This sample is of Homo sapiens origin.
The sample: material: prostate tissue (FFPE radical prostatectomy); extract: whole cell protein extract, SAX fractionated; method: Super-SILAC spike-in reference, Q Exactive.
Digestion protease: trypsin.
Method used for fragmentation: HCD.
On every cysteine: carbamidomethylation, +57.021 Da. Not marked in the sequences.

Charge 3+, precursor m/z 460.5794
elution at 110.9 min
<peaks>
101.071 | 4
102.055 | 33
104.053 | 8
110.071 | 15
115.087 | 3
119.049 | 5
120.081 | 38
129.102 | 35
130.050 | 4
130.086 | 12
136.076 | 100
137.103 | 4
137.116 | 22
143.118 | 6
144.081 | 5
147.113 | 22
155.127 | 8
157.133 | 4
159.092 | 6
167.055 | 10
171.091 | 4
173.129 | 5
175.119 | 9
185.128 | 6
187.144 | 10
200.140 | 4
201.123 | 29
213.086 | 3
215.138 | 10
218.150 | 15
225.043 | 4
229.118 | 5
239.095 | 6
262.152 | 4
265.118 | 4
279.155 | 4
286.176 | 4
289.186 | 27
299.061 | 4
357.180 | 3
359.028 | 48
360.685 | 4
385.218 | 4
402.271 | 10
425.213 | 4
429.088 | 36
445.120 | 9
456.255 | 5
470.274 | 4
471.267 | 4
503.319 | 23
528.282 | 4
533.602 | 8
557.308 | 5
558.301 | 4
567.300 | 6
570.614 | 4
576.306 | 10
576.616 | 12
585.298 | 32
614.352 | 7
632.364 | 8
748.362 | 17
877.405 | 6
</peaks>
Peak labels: imm(E) at 102.055; y1-H2O at 129.102; y1-NH3 at 130.086; imm(Y) at 136.076; y1 at 147.113; int(IA-CO) at 157.133; int(IA) at 185.128; int(TI-CO) at 187.144; y2-H2O at 200.140; a2 at 201.123; int(TI) at 215.138; y2 at 218.150; b2 at 229.118; int(TIA) at 286.176; y3 at 289.186; b3 at 385.218; y4 at 402.271; b4 at 456.255; int(IRAQ(deam)) at 470.274; y5 at 503.319; y10-H2O^2+ at 567.300; y10^2+ at 576.306; b5 at 585.298; y6-H2O at 614.352; y6 at 632.364; b6 at 748.362; b7 at 877.405
Proposed sequence: DIRAQ(deam)YETIAAK (99%)
Mods: deamidation on Q5 | Molecular formula: C60H98N16O21 | Error: +5.2 ppm | Matched intensity: 58% | Backbone bonds with an ion: 10 of 11 | Protein: Desmin (DES, P17661) | Location: 276-287 | Protein's organism: Homo sapiens | Observed mass: 1378.716 Da